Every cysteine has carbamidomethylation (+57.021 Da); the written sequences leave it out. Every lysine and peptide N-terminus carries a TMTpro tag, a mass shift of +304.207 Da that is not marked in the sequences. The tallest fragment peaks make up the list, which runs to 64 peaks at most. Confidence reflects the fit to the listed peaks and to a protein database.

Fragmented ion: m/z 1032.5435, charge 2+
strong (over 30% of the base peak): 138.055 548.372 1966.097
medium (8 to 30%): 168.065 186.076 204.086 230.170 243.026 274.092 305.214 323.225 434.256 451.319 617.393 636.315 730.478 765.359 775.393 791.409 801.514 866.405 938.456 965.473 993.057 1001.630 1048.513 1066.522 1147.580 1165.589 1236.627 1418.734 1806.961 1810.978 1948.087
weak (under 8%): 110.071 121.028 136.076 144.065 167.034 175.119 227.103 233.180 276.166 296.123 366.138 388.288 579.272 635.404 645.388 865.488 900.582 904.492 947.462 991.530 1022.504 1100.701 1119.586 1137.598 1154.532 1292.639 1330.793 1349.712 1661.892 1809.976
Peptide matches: {"ESDETVTVALS(+79.97)PK": "confident, 99%"}
Theoretical neutral mass: 2063.0685 Da
Matched intensity: 47%
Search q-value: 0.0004
Neutral mass: 2063.072 Da
Marked peaks:
305.21: whole tag
434.26: b1
451.32: y1
548.37: y2
617.39: y3-H3PO4
636.32: b3
730.48: y4-H3PO4
765.36: b4
801.51: y5-H3PO4
866.41: b5
900.58: y6-H3PO4
947.46: b6-H2O
965.47: b6
1001.63: y7-H3PO4
1048.51: b7-H2O
1066.52: b7
1100.70: y8-H3PO4
1137.60: a8
1147.58: b8-H2O
1165.59: b8
1236.63: b9
1330.79: y10-H3PO4
1349.71: b10
1418.73: b11-H3PO4

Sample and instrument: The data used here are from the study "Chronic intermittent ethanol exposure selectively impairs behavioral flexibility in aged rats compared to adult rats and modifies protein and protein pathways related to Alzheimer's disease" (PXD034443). The specimen is from Rattus norvegicus. Conditions of this sample: material: hippocampus; time: aged (70 weeks old at start); extract: phosphopeptide enrichment; tmt mix: ethanol gavage and water gavage rats; fraction: 4. Protein digestion was performed with trypsin. Instrument: Q Exactive HF.